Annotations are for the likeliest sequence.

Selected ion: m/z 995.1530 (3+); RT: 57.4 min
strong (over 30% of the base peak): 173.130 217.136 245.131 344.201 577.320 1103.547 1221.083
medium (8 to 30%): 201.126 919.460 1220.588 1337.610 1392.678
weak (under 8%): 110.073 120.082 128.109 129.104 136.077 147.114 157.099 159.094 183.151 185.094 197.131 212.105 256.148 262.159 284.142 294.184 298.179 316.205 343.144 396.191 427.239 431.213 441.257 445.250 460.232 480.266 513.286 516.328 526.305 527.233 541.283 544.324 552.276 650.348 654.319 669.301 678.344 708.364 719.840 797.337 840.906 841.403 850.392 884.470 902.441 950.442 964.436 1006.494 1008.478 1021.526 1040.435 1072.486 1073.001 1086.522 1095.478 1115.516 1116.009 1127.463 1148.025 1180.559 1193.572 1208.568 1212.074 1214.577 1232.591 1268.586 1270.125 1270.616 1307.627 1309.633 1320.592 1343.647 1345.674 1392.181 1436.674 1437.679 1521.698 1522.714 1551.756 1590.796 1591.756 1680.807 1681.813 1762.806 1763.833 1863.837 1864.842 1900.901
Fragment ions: H immonium at 110.073, F immonium at 120.082, y1-H2O at 129.104, y1 at 147.114, W immonium at 159.094, a2 at 173.130, b2 at 201.126, y2 at 294.184, b3 at 298.179, internal-VPF at 344.201, internal-PSPN at 396.191, b4-H2O at 427.239, internal-PWF at 431.213, internal-PFVP at 441.257, b4 at 445.250, y7++ at 460.232, y3 at 480.266, a5 at 516.328, b5-H2O at 526.305, internal-PSPNM at 527.233, internal-PISGW at 541.283, b5 at 544.324, y9++ at 552.276, y4 at 577.320, internal-PISGWH at 678.344, y5 at 708.364, y7-NH3 at 902.441, y7 at 919.460, y16++ at 950.442, y8 at 1006.494, y9-NH3 at 1086.522, y9 at 1103.547, y19++ at 1115.516, y19++ iso1 at 1116.009, y21-NH3++ at 1212.074, y10-H2O at 1214.577, y21++ at 1220.588, y21++ iso1 at 1221.083, y10 at 1232.591, y23++ at 1343.647, y11 at 1345.674, y24++ at 1392.181, y24++ iso1 at 1392.678, y15 at 1762.806
Peptide call: TVPFVPISGWHGDNMLEPSPNMPWFK (prob. 0.99)
Mods: none | Elemental formula: C140H199N33O36S2 | Calculated mass: 2982.4197 Da | Share of listed intensity explained: 55% | Bonds covered: 17 of 25 | Protein: Elongation factor 1-alpha 2 (EEF1A2, Q05639) | Precursor neutral mass: 2982.437 Da

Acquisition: The sample was prepared from Homo sapiens. The fragments were produced by HCD.